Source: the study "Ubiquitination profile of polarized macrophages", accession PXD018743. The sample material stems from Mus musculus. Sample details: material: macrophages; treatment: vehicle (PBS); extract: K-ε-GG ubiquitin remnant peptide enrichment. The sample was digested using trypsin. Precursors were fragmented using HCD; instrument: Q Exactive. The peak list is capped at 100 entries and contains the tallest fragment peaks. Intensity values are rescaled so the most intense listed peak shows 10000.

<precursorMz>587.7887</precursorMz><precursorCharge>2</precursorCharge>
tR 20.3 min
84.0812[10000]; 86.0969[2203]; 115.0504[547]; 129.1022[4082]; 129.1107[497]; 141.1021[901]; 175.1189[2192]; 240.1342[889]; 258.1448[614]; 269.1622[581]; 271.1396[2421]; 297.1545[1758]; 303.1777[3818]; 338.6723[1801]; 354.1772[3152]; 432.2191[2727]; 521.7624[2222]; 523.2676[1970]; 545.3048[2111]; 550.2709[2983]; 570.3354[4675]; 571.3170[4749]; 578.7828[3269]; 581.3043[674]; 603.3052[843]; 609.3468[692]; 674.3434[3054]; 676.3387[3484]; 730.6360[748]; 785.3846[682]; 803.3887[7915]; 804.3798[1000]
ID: EK(+114.04)EELEQR
Match confidence: very high, 99%
PTMs: a diglycine remnant of ubiquitin on K2; Chemical formula: C47H79N15O20; Monoisotopic mass: 1173.5626 Da; Mass error: +0.2 ppm; Explained intensity: 42%; Bonds covered: 7 of 7; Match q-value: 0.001; Organism: Mus musculus; Neutral mass: 1173.563 Da; Order not fixed by the main ion series: none
Identified fragments: 86.0969 (imm L/I) | 175.1189 (y1) | 303.1777 (y2) | 354.1772 (b2-H2O) | 432.2191 (y3) | 523.2676 (y7²⁺) | 545.3048 (y4) | 578.7828 (prec-H2O²⁺) | 674.3434 (y5) | 785.3846 (y6-H2O) | 803.3887 (y6)